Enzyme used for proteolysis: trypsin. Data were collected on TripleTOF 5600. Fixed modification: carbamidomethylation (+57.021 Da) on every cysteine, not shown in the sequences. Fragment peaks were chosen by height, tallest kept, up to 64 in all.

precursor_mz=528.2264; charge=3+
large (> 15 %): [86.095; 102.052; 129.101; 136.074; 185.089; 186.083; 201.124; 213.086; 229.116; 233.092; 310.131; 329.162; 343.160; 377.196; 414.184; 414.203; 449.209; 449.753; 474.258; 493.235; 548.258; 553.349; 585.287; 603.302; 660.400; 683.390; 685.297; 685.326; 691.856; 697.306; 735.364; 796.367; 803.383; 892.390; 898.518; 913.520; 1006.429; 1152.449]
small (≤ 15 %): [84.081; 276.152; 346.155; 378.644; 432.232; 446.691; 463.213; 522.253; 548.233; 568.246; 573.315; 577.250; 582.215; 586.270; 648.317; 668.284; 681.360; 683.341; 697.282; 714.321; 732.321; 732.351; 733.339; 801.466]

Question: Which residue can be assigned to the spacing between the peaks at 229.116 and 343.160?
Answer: The distance between the peaks is 114.044, which fits the residue mass of asparagine (N), 114.043.

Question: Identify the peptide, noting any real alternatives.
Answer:
- DINAYNCEEPTEK 0.99

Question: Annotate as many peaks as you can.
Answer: 474.258 (y4), 201.124 (a2), 603.302 (y5), 343.160 (b3), 229.116 (b2), 136.074 (Imm-Y), 414.203 (b4), 585.287 (y5-H2O), 1152.449 (y9-NH3), 1006.429 (y8), 86.095 (Imm-L/I), 377.196 (y3), 714.321 (y6-H2O), 276.152 (y2), 732.351 (y6), 586.270 (y5-NH3), 84.081 (Imm-K-NH3), 446.691 (y7++)

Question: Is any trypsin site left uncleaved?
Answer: Zero.